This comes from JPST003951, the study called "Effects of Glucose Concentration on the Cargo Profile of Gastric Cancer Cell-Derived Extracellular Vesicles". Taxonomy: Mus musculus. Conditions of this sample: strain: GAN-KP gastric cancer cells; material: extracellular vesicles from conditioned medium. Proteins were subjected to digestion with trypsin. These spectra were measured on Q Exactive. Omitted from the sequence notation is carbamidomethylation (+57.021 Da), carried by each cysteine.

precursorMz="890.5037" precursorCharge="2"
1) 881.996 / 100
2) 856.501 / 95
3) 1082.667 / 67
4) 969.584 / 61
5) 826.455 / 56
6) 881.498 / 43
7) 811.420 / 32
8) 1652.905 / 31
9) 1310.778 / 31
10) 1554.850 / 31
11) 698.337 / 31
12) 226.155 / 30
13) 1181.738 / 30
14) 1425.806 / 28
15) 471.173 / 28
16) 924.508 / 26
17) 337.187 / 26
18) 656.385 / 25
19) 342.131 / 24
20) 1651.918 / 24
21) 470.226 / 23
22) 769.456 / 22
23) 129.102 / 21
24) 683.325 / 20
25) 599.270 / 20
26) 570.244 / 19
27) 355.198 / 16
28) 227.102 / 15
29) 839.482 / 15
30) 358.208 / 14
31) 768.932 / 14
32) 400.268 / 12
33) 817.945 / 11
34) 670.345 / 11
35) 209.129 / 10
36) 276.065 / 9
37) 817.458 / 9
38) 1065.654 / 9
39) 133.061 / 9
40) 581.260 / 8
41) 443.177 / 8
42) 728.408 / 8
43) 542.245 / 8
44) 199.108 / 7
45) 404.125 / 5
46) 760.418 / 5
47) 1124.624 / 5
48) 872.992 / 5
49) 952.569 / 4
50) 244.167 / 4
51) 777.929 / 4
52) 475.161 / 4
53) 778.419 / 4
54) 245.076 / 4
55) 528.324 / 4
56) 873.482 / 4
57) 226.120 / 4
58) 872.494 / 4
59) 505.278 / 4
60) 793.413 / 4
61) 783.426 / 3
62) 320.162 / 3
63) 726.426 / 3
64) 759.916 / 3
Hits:
1. KPEDEVLISIQQRPK - secure, 99%
Calculated mass: 1778.9890 Da
Precursor mass error: +2.1 ppm
Intensity explained: 88%
Neutral mass: 1778.993 Da
Order taken from the database: S9-I10
Peaks accounted for: 881.996 p-NH3++; 856.501 y7+; 1082.667 y9+; 969.584 y8+; 826.455 y14++; 881.498 p-H2O++; 811.420 b7+; 1310.778 y11+; 1554.850 y13+; 698.337 b6+; 226.155 b2+; 1181.738 y10+; 1425.806 y12+; 471.173 internal PEDE; 924.508 b8+; 337.187 b3-H2O+; 656.385 y5+; 342.131 internal PED; 1651.918 y14+; 470.226 b4+; 129.102 y1-H2O+; 683.325 internal PEDEVL; 599.270 b5+; 570.244 internal PEDEV; 355.198 b3+; 227.102 internal PE; 839.482 y7-NH3+; 768.932 b13++; 400.268 y3+; 817.945 y14-NH3++; 670.345 a6+; 209.129 b2-NH3+; 817.458 b14++; 1065.654 y9-NH3+; 581.260 b5-H2O+; 199.108 internal PE-CO; 760.418 b13-NH3++; 1124.624 b10+; 952.569 y8-NH3+; 244.167 y2+; 777.929 y13++; 245.076 internal ED; 528.324 y4+; 793.413 b7-H2O+; 783.426 a7+; 759.916 b13-H2O++